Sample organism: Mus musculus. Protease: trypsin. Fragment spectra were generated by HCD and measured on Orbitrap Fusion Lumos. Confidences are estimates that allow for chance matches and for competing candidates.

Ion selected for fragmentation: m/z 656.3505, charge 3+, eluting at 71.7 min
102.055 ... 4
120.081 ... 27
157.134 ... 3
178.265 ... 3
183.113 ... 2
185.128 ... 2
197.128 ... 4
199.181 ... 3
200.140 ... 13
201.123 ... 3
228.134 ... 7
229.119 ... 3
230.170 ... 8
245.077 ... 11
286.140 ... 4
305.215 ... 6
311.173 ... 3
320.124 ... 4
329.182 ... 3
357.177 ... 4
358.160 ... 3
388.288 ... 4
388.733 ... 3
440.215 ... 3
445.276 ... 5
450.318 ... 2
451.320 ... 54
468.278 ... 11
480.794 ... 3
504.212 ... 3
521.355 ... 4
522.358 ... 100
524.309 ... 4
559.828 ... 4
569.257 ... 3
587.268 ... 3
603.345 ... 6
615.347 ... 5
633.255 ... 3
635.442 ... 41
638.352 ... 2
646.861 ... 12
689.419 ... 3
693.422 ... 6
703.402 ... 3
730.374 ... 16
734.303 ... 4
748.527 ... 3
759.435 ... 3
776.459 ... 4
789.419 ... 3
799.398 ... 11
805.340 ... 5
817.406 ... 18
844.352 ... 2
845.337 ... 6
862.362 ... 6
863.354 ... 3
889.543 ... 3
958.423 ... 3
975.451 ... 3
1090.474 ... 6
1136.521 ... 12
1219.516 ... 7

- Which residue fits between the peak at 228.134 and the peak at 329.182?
  Taking the difference yields 101.048, in agreement with threonine (T), residue mass 101.048.

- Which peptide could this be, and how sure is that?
  NLTEEM(ox)AGLDEIIAK(tmtpro)
Confidence in the match: 99%

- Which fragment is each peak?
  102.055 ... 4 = imm. E
120.081 ... 27 = ?
157.134 ... 3 = internal IA-CO
178.265 ... 3 = ?
183.113 ... 2 = ?
185.128 ... 2 = internal IA
197.128 ... 4 = ?
199.181 ... 3 = ?
200.140 ... 13 = a2
201.123 ... 3 = internal LD-CO
228.134 ... 7 = b2
229.119 ... 3 = internal LD
230.170 ... 8 = ?
245.077 ... 11 = internal DE
286.140 ... 4 = internal GLD
305.215 ... 6 = intact tag
311.173 ... 3 = b3-H2O
320.124 ... 4 = ?
329.182 ... 3 = b3
357.177 ... 4 = internal AGLD
358.160 ... 3 = internal LDE
388.288 ... 4 = ?
388.733 ... 3 = ?
440.215 ... 3 = b4-H2O
445.276 ... 5 = ?
450.318 ... 2 = ?
451.320 ... 54 = y1
468.278 ... 11 = ?
480.794 ... 3 = ?
504.212 ... 3 = ?
521.355 ... 4 = ?
522.358 ... 100 = y2
524.309 ... 4 = ?
559.828 ... 4 = ?
569.257 ... 3 = b5-H2O
587.268 ... 3 = b5
603.345 ... 6 = ?
615.347 ... 5 = ?
633.255 ... 3 = ?
635.442 ... 41 = y3
638.352 ... 2 = ?
646.861 ... 12 = ?
689.419 ... 3 = ?
693.422 ... 6 = ?
703.402 ... 3 = ?
730.374 ... 16 = ?
734.303 ... 4 = b6
748.527 ... 3 = y4
759.435 ... 3 = ?
776.459 ... 4 = ?
789.419 ... 3 = ?
799.398 ... 11 = ?
805.340 ... 5 = b7
817.406 ... 18 = ?
844.352 ... 2 = b8-H2O
845.337 ... 6 = b8-NH3
862.362 ... 6 = b8
863.354 ... 3 = ?
889.543 ... 3 = ?
958.423 ... 3 = b9-NH3
975.451 ... 3 = b9
1090.474 ... 6 = b10
1136.521 ... 12 = ?
1219.516 ... 7 = b11

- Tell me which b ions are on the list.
  b2, b3, b5, b6, b7, b8, b9, b10 and b11.

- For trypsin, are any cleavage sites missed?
  No.